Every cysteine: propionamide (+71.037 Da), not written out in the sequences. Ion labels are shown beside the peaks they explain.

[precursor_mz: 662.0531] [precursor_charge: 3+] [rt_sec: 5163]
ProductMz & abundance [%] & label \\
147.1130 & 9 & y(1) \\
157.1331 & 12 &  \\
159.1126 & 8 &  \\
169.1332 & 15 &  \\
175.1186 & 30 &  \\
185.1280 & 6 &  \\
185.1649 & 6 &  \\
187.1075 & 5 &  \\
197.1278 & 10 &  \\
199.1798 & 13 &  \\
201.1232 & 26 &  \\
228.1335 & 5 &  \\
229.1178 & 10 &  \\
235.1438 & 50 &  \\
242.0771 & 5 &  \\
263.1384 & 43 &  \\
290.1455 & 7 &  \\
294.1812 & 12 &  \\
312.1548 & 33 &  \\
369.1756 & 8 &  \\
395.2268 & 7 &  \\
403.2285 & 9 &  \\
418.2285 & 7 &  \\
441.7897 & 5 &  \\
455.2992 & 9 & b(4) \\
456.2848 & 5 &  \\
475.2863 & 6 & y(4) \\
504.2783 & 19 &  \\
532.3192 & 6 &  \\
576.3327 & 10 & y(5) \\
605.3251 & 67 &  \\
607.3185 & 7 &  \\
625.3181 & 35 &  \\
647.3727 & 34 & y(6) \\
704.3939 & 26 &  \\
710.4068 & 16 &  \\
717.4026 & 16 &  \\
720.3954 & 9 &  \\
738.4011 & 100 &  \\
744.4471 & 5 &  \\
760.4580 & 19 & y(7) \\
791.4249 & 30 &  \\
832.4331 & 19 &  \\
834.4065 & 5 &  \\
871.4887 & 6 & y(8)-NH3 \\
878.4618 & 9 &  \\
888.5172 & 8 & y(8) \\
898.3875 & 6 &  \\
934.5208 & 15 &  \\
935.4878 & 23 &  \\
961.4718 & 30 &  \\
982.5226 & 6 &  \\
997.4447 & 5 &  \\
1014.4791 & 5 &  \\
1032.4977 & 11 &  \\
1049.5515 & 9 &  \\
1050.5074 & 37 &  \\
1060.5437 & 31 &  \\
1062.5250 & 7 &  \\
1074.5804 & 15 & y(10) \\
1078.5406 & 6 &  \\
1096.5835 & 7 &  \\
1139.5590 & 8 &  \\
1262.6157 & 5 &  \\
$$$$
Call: KNIVKDVLGEQIATNTLK
Assignment confidence: very likely
Theoretical neutral mass: 1983.1364 Da | Backbone bonds with an ion: 8 of 17 | Precursor neutral mass: 1983.137 Da | Residues whose order the peaks leave open: K1-V4, K5-L8, G9-E10, N15-L17

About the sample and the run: Recorded for this sample: method: Q Exactive HF. Proteins were digested with trypsin. Precursor fragmentation: HCD.